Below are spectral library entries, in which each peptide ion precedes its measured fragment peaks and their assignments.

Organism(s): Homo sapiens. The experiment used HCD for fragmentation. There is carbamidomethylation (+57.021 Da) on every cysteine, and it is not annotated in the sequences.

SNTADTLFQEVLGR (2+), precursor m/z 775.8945
120.081 [11] = Imm-F | 129.102 [7] |
147.113 [9] | 159.092 [15] |
173.129 [15] | 175.119 [12] = y1 |
185.056 [6] = b2-NH3 | 201.123 [10] |
202.082 [42] = b2 | 232.140 [26] = y2 |
270.109 [6] = int(TAD-H2O) | 285.119 [31] = b3-H2O |
288.118 [10] = int(TAD) | 303.130 [20] = b3 |
317.219 [11] | 343.162 [9] |
345.224 [25] = y3 | 356.155 [13] = b4-H2O |
444.293 [15] = y4 | 572.229 [8] = b6-H2O |
573.336 [22] = y5 | 593.366 [6] |
605.224 [6] | 668.281 [7] |
686.292 [8] = b7-NH3 | 701.395 [37] = y6 |
704.297 [7] | 832.355 [7] |
836.452 [12] | 848.461 [100] = y7 |
949.535 [6] | 961.546 [44] = y8 |
1036.562 [21] | 1052.534 [6] |
1062.596 [44] = y9 | 1159.618 [7] = y10-H2O |
1177.621 [71] = y10 | 1248.659 [39] = y11 |
1349.710 [13] = y12 | 1350.690 [11]
Probability: 99%

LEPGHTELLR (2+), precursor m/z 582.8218
110.071 [19] = Imm-H | 155.081 [3] = int(PG) |
175.119 [16] = y1 | 195.087 [5] = int(GH) |
197.128 [3] | 215.138 [40] = a2 |
226.082 [2] | 243.134 [19] = b2 |
244.092 [3] | 255.019 [2] |
274.013 [2] | 284.009 [13] |
288.202 [3] = y2 | 292.139 [7] = int(PGH) |
315.039 [19] | 375.715 [43] = y6-H2O^2 |
384.720 [48] = y6^2 | 395.714 [3] |
401.284 [11] = y3 | 404.227 [13] = y7-H2O^2 |
413.232 [12] = y7^2 | 418.224 [7] |
439.230 [7] = b8^2 | 452.752 [37] = y8-H2O^2 |
461.757 [100] = y8^2 | 471.985 [3] |
508.768 [2] | 517.273 [9] = y9-H2O^2 |
530.331 [12] = y4 | 568.273 [11] |
613.366 [2] = y5-H2O | 631.375 [44] = y5 |
641.358 [5] | 681.353 [17] |
768.439 [11] = y6 | 810.393 [5] |
825.460 [13] = y7 | 907.412 [3] |
922.508 [45] = y8 | 924.436 [23]
Probability: 99%